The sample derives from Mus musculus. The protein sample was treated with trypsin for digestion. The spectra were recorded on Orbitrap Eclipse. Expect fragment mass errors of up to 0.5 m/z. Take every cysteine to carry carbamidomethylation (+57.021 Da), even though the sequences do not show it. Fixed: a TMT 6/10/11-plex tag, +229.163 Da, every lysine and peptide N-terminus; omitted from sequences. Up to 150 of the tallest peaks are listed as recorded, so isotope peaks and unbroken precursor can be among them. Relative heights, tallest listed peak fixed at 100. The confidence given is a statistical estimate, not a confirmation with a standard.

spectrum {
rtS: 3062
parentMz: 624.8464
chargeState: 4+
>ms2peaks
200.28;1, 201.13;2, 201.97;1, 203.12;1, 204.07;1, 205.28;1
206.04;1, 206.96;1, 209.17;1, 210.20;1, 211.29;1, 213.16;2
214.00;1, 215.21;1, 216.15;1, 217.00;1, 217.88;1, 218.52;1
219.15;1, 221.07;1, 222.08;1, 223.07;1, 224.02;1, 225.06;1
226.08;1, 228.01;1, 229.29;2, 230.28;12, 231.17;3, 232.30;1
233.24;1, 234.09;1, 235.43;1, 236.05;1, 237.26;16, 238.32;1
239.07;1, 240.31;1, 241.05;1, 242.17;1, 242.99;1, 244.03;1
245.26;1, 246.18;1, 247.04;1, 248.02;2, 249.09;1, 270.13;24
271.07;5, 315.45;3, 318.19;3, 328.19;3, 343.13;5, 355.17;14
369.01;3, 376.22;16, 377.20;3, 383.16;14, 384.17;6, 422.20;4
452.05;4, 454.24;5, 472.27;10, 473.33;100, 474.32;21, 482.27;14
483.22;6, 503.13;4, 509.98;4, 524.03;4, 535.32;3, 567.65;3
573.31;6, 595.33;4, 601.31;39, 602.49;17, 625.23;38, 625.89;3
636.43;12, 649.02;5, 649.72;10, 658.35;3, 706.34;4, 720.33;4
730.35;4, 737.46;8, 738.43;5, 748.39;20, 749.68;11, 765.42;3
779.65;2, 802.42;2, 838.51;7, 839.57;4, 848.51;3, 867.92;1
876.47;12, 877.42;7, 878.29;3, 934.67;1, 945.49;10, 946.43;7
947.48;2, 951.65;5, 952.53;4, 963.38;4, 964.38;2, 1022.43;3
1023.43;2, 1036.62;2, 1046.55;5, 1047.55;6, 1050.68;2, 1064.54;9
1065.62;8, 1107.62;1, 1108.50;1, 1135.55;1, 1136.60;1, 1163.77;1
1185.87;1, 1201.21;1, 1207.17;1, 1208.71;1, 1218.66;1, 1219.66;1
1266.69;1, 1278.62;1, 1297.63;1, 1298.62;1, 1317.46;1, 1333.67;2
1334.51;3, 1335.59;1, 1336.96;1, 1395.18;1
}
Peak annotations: 376.22 -> y(1) +K, 473.33 -> y(2) +P, 237.26 -> y(2) 2+, 636.43 -> y(3) +Y, 737.46 -> y(4) +T, 838.51 -> y(5) +T, 951.65 -> y(6) +I, 1050.68 -> y(7) +V, 343.13 -> b(1) +I, 472.27 -> b(2) +E, 601.31 -> b(3) +E, 748.39 -> b(4) +F, 876.47 -> b(5) +Q, 963.38 -> b(6) +S, 482.27 -> b(6) 2+, 1064.54 -> b(7) +T, 454.24 -> b(2)-H2O, 730.35 -> b(4)-H2O, 945.49 -> b(6)-H2O, 1046.55 -> b(7)-H2O, 1047.55 -> b(7)-NH3, 658.35 -> b(10)-H2O 2+, 573.31 -> a(3), 848.51 -> a(5), 377.20 -> y(1) isotope, 474.32 -> y(2) isotope, 602.49 -> b(3) isotope, 738.43 -> y(4) isotope, 839.57 -> y(5) isotope, 877.42 -> b(5) isotope, 952.53 -> y(6) isotope, 964.38 -> b(6) isotope
Match: IEEFQSTPGDIVITTYPK
Assignment confidence: near certain, 99%
Runners-up: none close
Chemical formula: C109[13C]8H184N22[15N]2O35 | Explained intensity: 58% | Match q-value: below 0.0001 | Protein match: Sulfotransferase 1B1 (Sult1b1, Q9QWG7) | Position in protein: 31-48 | Observed mass: 2495.356 Da | Stretches of unproven order: P8-I11